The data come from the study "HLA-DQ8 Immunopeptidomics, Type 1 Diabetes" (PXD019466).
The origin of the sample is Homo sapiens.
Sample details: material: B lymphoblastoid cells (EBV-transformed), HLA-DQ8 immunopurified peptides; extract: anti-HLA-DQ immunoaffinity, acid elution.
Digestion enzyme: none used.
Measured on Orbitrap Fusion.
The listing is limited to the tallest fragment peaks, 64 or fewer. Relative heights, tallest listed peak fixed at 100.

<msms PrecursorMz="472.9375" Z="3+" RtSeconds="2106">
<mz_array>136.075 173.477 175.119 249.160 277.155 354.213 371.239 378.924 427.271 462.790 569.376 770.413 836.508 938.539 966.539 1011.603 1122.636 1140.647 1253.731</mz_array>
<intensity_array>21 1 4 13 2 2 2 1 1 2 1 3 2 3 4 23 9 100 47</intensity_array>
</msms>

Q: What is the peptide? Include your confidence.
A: YLESAGARVVPVR
Reliability: 99%
Lower-ranked matches: none in contention

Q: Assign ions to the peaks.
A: 175.119 -> y1, 371.239 -> y3, 569.376 -> y5, 427.271 -> y8(2+), 462.790 -> y9(2+), 1011.603 -> y10, 1140.647 -> y11, 1253.731 -> y12, 277.155 -> b2, 354.213 -> y3-NH3, 836.508 -> y8-NH3, 1122.636 -> y11-H2O, 249.160 -> a2, 136.075 -> Imm-Y

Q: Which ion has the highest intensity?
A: The ion y11 gives the peak at m/z 1140.647; it corresponds to the last 11 residues (ESAGARVVPVR), charge 1+.

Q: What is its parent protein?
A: Gamma-glutamyl hydrolase (GGH, Q92820), residues 63 to 75.

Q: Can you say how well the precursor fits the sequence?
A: The m/z should be 472.9368 in theory, so the error is +1.5 ppm.